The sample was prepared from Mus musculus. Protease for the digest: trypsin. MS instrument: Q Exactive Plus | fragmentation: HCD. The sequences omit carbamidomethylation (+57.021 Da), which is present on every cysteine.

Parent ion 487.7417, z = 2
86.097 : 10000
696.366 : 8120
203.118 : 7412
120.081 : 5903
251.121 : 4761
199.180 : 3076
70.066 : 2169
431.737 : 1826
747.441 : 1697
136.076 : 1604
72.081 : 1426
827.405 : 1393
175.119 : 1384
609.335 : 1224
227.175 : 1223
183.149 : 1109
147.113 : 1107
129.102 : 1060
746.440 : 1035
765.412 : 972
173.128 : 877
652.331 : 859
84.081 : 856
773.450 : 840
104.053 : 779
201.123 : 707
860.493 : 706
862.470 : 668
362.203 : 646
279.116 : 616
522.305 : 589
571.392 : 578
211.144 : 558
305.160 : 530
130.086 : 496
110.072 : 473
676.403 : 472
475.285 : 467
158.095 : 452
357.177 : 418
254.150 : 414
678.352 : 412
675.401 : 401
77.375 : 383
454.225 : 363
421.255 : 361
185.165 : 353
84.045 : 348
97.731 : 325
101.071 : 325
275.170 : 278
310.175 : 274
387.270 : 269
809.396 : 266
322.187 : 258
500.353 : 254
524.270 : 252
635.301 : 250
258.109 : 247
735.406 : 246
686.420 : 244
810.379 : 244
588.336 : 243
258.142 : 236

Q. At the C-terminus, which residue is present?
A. R (arginine).

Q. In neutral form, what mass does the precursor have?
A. 973.469 Da, from (m/z − 1.00728) × 2.

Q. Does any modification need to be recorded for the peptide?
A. Negative.

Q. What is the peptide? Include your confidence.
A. FMSSTVFR [0.99]

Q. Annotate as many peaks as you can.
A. imm(V) = 72.081 | imm(M) = 104.053 | imm(F) = 120.081 | y1 = 175.119 | a2 = 251.121 | b2 = 279.116 | y2-NH3 = 305.160 | y2 = 322.187 | y3 = 421.255 | y4 = 522.305 | y5 = 609.335 | y6-H2O = 678.352 | y6 = 696.366 | y7-H2O = 809.396 | y7-NH3 = 810.379 | y7 = 827.405
Likely co-fragmented peptide: LLATVLSQK [z=2] - y1 = 147.113 | b2 = 227.175 | y2 = 275.170 | y3 = 362.203 | y4 = 475.285 | y6 = 675.401 | y7 = 746.440